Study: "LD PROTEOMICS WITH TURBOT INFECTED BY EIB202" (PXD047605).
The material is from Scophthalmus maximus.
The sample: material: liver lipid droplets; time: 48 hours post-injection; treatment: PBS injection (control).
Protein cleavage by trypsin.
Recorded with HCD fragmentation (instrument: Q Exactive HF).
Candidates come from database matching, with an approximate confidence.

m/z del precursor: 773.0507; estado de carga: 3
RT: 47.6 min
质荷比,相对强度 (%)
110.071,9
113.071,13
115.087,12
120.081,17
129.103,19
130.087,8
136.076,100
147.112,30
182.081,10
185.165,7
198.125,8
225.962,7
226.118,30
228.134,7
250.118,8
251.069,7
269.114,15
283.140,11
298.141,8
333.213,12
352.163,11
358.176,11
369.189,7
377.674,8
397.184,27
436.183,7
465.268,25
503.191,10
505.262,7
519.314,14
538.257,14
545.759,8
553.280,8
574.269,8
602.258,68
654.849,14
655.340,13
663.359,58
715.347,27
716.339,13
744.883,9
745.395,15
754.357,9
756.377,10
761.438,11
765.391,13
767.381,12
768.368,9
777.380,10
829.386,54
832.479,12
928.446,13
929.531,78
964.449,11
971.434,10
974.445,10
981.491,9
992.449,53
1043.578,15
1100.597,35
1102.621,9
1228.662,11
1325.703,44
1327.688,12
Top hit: (+57.02)-M(+15.99)PSNVINYPQGNPAELSVSVK
Estimated confidence: low
Other contenders: (+57.02)-MP(+15.99)SNVINYPQGNPAELSVSVK - very low
Observed mass: 2316.130 Da
Peaks accounted for, assuming the first: 147.112 is y1+; 333.213 is y3+; 519.314 is y5+; 761.438 is y7+; 832.479 is y8+; 929.531 is y9+; 465.268 is y9++; 1043.578 is y10+; 1100.597 is y11+; 1228.662 is y12+; 1325.703 is y13+; 663.359 is y13++; 744.883 is y14++; 503.191 is b4+; 602.258 is b5+; 715.347 is b6+; 829.386 is b7+; 992.449 is b8+; 129.103 is y1-H2O+; 130.087 is y1-NH3+; 654.849 is y13-NH3++; 538.257 is b5-CH4SO+; 765.391 is b7-CH4SO+; 928.446 is b8-CH4SO+; 974.445 is b8-H2O+; 574.269 is a5+; 964.449 is a8+; 767.381 is p-NH3+++; 198.125 is internal PQ-CO; 226.118 is internal PQ; 228.134 is internal IN; 283.140 is internal PQG; 298.141 is internal PAE; 397.184 is internal PQGN; 136.076 is Y immonium